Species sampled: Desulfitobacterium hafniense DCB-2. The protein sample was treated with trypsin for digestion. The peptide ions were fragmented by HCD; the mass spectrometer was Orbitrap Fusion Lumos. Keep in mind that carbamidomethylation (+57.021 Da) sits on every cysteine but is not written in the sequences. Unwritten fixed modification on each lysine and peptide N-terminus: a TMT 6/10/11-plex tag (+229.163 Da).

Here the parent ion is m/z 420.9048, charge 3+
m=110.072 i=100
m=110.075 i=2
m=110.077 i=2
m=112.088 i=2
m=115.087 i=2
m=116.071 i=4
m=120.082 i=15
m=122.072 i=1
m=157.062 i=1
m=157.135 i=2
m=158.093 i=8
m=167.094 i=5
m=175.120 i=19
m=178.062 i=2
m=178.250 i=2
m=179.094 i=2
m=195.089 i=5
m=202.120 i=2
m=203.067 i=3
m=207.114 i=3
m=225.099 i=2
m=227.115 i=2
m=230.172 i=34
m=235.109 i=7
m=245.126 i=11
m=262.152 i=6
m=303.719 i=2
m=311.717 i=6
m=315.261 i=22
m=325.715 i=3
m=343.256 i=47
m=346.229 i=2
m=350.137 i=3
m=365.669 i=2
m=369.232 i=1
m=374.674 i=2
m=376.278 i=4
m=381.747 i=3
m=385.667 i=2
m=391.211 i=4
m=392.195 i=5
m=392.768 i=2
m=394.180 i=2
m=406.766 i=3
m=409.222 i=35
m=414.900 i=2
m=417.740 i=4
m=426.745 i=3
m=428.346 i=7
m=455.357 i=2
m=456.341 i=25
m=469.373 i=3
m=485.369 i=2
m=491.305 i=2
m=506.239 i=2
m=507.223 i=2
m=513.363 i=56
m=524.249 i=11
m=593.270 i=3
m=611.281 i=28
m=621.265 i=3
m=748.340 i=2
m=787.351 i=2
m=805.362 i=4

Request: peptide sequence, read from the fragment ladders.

Precursor m/z 420.9048 at 3+ works out to 1259.693 Da neutral mass.

For the y series, read from the C-terminus and start from water plus a proton (19.018):
y1 175.120: +156.102 = R
y2 262.152: +87.032 = S
y3 409.222: +147.070 = F
y4 524.249: +115.027 = D
y5 611.281: +87.032 = S
y6 748.340: +137.059 = H
y7 805.362: +57.022 = G
From the end of the y ladder to the whole peptide (MH+): 455.34 = possibly L/I + L/I, after taking off the terminal +229.16

b series read N-terminus first; origin at a proton (1.007):
b1 343.256: +342.249 = L/I with the terminal +229.16
b2 456.341: +113.085 = L/I
b3 513.363: +57.022 = G

Peptide match LIGHSDFSR; calc. mass 1259.683 Da. Telling L from I takes more than these masses.

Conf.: very strong
Identified fragments:
110.072,immonium H
112.088,immonium R-NH3
120.082,immonium F
158.093,y1-NH3
167.094,GH-CO internal
175.120,y1
195.089,GH internal
203.067,SD internal
207.114,FS-CO internal
225.099,HS internal
230.172,whole tag
235.109,FS internal
245.126,y2-NH3
262.152,y2
315.261,a1
325.715,b4^2
343.256,b1
350.137,SDF internal
365.669,y6-H2O^2
369.232,b5^2
374.674,y6^2
391.211,y3-H2O
392.195,y3-NH3
394.180,y7-H2O^2
409.222,y3
414.900,prec-H2O^3
417.740,b6-H2O^2
426.745,b6^2
428.346,a2
456.341,b2
485.369,a3
506.239,y4-H2O
507.223,y4-NH3
513.363,b3
524.249,y4
593.270,y5-H2O
611.281,y5
748.340,y6
787.351,y7-H2O
805.362,y7